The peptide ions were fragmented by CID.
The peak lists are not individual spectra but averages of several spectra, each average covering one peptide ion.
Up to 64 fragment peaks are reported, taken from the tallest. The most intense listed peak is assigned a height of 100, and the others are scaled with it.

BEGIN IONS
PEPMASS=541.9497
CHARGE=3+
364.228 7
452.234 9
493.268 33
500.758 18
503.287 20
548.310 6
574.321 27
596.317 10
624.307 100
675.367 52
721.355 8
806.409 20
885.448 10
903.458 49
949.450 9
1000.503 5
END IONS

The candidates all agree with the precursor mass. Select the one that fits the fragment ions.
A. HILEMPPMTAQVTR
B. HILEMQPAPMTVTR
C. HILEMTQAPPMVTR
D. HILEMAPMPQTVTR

A, sequence HILEMPPMTAQVTR. Matches among the b and y ions: 13 for A, 5 for B, 5 for C and 5 for D.

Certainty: almost certain
Peak labels:
b5+	624.307
y6+	675.367
y8+	903.458
b4+	493.268
y5+	574.321
y7+	806.409
y4+	503.287
y9++	500.758
a5+	596.317
y8-H2O+	885.448
b8+	949.450
y8++	452.234
b6+	721.355
b3+	364.228
y9+	1000.503